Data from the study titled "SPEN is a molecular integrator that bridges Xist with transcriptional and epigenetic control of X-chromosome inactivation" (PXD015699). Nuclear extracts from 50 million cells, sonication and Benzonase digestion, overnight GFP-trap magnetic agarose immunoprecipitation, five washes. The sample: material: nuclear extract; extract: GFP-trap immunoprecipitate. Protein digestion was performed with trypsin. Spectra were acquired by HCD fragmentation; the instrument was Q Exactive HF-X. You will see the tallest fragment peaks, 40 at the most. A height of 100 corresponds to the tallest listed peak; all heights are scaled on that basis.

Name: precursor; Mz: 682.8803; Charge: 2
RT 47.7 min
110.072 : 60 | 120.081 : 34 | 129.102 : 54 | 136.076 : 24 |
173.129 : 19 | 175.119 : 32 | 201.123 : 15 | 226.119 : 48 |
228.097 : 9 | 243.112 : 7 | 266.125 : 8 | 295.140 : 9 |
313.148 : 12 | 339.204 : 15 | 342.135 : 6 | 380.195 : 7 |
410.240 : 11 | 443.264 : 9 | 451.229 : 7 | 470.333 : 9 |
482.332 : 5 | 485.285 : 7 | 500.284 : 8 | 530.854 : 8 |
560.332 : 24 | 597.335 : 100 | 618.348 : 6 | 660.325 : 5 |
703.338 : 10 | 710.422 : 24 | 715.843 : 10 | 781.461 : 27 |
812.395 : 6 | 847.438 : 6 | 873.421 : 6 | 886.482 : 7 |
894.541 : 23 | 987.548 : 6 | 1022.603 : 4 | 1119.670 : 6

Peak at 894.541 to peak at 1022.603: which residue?
The gap equals 128.062 and corresponds to glutamine (Q), which has a residue mass of 128.059.

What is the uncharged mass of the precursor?
1363.746 Da, which is the difference m/z − 1.00728 multiplied by 2.

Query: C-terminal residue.
That is lysine (K).

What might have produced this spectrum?
ASSPQLALPGPQAK [0.99]

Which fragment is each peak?
129.102 (y1-H2O) | 201.123 (y2-NH3) | 228.097 (b3-H2O) | 339.204 (int. PQL) | 380.195 (int. PGPQ) | 410.240 (int. PQLA) | 443.264 (y4) | 451.229 (int. PGPQA) | 500.284 (y5) | 560.332 (y11++) | 597.335 (y6) | 710.422 (y7) | 781.461 (y8) | 894.541 (y9) | 1022.603 (y10)

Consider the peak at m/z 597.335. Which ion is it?
The peak at m/z 597.335 is the ion y6, which here means the last 6 residues (PGPQAK), charge 1+.

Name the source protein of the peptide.
Enkurin domain-containing protein 1 (Enkd1, Q7TSV9), residues 180 to 193.